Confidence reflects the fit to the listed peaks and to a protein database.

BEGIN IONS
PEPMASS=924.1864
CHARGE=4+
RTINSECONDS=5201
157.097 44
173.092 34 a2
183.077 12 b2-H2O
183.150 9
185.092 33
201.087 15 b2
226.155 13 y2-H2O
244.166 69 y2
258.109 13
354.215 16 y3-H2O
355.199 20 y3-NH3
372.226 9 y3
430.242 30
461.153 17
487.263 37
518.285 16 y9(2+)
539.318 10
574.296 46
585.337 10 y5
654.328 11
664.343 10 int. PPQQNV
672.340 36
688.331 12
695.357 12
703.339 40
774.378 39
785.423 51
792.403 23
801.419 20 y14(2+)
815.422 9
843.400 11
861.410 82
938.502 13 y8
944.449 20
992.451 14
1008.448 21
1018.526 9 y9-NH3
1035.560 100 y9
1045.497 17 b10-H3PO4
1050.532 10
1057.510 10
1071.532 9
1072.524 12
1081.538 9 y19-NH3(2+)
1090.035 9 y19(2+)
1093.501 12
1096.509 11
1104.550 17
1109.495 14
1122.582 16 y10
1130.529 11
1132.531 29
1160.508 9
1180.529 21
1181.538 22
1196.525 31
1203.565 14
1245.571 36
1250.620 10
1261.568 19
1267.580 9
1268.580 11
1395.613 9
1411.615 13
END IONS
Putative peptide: EAPS[Phospho]PLMIHSPQM[Oxidation]SQFQSLTHQSPPQQNVQPK - 35%; or EAPSPLMIHS[Phospho]PQM[Oxidation]SQFQSLTHQSPPQQNVQPK - 30%; or EAPSPLMIHSPQM[Oxidation]S[Phospho]QFQSLTHQSPPQQNVQPK - 10%; or EAPSPLMIHSPQM[Oxidation]SQFQS[Phospho]LTHQSPPQQNVQPK - 5%
The fragments leave the site open.

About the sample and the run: In terms of species, the sample is from Homo sapiens. Recorded for this sample: strain: HEK293T; material: Myc-BRD4 immunoprecipitate gel band; genotype: overexpression of Myc-BRD4. For digestion, trypsin was used. Setup: Orbitrap Fusion Lumos, HCD.